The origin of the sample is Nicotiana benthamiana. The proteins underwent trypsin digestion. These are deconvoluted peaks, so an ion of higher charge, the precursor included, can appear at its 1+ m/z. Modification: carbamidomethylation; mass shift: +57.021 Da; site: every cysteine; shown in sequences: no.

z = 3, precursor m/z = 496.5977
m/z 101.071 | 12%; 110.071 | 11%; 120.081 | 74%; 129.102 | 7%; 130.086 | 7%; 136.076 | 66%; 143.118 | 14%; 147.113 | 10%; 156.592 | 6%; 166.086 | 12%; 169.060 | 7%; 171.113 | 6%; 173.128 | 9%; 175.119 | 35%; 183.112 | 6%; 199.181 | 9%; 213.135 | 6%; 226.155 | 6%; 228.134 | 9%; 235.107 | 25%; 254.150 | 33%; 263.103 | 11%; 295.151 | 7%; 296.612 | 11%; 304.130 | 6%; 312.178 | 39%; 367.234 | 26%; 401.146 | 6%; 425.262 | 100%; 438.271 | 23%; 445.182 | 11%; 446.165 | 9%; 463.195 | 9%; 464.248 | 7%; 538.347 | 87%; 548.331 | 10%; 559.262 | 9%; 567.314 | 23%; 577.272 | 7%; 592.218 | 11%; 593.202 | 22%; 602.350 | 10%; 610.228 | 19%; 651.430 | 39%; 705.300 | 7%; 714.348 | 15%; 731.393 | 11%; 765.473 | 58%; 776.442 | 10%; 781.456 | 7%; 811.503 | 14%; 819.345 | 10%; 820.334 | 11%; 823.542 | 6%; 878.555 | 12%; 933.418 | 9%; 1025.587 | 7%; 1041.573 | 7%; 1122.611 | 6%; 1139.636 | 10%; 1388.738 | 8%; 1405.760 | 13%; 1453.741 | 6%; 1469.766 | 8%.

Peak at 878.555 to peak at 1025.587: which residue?
Observed difference: 147.032. Matching residue: methionine (M) with oxidation. Residue mass: 147.035.

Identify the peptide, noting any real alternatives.
QGYNM[Oxidation]LNLLIHR (0.99)

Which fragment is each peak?
175.119 (y1), 312.178 (y2), 156.592 (y2(2+)), 425.262 (y3), 213.135 (y3(2+)), 538.347 (y4), 651.430 (y5), 765.473 (y6), 878.555 (y7), 1025.587 (y8), 1139.636 (y9), 463.195 (b4), 610.228 (b5), 295.151 (y2-NH3), 1122.611 (y9-NH3), 169.060 (b2-NH3), 445.182 (b4-H2O), 446.165 (b4-NH3), 592.218 (b5-H2O), 593.202 (b5-NH3), 705.300 (b6-H2O), 819.345 (b7-H2O), 820.334 (b7-NH3), 933.418 (b8-NH3), 101.071 (a1), 228.134 (internal-LN), 110.071 (imm H), 136.076 (imm Y)